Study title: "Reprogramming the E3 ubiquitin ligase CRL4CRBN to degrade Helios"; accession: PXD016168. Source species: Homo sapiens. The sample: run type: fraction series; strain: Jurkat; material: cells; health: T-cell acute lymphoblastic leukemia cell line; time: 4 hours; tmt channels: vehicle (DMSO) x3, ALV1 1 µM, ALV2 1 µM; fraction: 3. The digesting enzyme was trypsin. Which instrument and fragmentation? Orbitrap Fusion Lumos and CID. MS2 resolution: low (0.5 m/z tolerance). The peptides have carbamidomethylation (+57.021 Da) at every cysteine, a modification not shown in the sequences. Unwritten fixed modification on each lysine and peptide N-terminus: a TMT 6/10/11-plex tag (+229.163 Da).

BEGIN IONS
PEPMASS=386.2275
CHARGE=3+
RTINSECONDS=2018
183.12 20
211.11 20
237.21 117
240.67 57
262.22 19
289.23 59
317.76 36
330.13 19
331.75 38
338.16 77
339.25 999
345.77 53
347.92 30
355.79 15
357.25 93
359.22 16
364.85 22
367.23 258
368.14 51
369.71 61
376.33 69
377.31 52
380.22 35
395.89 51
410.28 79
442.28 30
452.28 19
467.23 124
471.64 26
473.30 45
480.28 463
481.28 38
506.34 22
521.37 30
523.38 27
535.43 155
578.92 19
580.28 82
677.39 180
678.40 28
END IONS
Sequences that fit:
* HLPLEYR | 99%
Mods: only the fixed ones
Calculated monoisotopic mass: 1155.6603 Da
Mass error: +0.3 ppm
Bond coverage: 5 of 6
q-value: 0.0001
Species: Homo sapiens
Labelled peaks: a1 or y5^2 (339.25), b2 (480.28), b1 (367.23), y5 (677.39), y3 (467.23), y4 (580.28), b5^2 (410.28), y2 (338.16), b2^2 (240.67), b4^2 (345.77), y6^2 (395.89), b1 M+1 (368.14), b2 M+1 (481.28), y5 M+1 (678.40)